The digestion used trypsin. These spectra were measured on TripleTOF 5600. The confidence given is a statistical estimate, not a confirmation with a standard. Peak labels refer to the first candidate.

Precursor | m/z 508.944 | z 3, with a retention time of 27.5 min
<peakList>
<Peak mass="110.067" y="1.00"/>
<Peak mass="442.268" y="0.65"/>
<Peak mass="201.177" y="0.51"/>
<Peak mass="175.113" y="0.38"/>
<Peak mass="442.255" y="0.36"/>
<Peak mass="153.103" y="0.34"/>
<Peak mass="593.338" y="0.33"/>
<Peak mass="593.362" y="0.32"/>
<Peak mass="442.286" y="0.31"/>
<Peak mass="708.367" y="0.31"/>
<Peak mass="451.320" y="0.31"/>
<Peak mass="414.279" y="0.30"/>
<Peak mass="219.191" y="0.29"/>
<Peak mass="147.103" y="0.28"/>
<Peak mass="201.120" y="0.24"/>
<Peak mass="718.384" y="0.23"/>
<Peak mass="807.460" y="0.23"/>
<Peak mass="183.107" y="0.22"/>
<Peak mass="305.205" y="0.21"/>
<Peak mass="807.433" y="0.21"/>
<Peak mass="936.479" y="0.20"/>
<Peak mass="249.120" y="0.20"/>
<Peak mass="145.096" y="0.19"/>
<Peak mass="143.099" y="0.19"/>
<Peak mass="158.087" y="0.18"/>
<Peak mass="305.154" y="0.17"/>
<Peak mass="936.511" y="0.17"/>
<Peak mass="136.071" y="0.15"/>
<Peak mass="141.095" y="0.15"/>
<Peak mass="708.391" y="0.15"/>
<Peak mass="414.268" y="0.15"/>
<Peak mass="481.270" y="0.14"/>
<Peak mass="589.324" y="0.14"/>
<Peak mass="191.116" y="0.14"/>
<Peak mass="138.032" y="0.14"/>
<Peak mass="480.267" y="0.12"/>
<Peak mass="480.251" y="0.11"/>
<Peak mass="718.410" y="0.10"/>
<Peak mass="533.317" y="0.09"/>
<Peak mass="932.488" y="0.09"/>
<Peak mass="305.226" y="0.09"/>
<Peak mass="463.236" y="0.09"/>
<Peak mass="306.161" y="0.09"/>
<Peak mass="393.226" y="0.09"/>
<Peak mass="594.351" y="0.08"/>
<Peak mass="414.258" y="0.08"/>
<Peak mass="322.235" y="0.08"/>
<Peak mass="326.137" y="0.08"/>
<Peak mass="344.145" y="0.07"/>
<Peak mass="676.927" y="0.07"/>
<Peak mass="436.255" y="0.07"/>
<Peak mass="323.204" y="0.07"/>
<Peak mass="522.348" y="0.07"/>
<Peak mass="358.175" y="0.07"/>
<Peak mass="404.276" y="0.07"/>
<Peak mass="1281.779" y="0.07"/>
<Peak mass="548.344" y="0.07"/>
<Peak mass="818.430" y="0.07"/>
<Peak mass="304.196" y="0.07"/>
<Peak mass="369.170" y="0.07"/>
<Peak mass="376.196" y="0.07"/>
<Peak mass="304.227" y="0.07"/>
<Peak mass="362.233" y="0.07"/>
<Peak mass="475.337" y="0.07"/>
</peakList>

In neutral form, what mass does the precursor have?
Applying (m/z − 1.00728) × 3 yields 1523.810 Da.

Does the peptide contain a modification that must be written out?
Yes, namely an iTRAQ 8-plex tag on the N-terminus.

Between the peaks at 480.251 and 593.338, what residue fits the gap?
The peaks are 113.087 apart, matching leucine or isoleucine (L/I) with residue mass 113.084.

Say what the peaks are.
mz,ion
393.226,y3
480.251,y4
593.338,y5
708.367,y6
807.433,y7
936.479,y8
442.268,b1
718.384,b3
932.488,b5
376.196,y3-NH3
463.236,y4-NH3
414.279,a1
326.137,EVD-H2O internal
344.145,EVD internal

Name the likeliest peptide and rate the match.
(itraq8)-HFEVDLSAFR, 99%

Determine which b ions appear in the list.
b1, b3 and b5.